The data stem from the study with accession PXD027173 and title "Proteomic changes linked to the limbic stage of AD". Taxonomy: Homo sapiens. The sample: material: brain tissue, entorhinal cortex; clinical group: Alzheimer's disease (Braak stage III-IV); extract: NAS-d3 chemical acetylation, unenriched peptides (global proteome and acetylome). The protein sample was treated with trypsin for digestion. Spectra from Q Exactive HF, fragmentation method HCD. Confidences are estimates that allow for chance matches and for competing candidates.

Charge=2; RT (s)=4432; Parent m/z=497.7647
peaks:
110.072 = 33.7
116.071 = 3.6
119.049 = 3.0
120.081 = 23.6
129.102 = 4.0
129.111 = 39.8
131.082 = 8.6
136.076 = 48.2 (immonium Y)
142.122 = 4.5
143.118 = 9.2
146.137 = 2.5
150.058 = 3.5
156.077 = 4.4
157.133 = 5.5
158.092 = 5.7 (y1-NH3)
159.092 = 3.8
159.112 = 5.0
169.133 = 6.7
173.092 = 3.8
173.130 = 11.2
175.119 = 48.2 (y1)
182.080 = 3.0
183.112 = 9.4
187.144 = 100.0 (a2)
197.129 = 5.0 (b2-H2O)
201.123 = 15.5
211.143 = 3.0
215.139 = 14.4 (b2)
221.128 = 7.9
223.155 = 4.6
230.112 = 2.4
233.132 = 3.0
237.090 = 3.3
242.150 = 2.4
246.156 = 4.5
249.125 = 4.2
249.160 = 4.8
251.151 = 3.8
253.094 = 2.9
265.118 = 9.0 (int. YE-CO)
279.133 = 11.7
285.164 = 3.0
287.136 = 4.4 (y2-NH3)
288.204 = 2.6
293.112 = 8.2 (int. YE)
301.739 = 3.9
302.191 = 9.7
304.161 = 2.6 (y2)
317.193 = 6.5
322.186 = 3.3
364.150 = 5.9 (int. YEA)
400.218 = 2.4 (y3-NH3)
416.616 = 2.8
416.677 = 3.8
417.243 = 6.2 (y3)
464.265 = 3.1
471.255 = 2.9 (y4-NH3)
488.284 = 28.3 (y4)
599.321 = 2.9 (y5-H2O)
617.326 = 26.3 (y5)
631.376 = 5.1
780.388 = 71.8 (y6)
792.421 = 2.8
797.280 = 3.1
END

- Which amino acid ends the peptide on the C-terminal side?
  Arginine, i.e. R.

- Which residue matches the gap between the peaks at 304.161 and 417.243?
  Between the peaks lies a gap of 113.082, matching leucine or isoleucine (L/I), for which the residue mass is 113.084.

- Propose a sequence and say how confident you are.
  TLYEALER - very high, 99%

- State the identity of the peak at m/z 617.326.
  Identity of m/z 617.326: y5 - the last 5 residues (EALER), charge 1+.

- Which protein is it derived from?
  Nesprin-1 (SYNE1, Q8NF91), residues 5957 to 5964.

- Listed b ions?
  b2.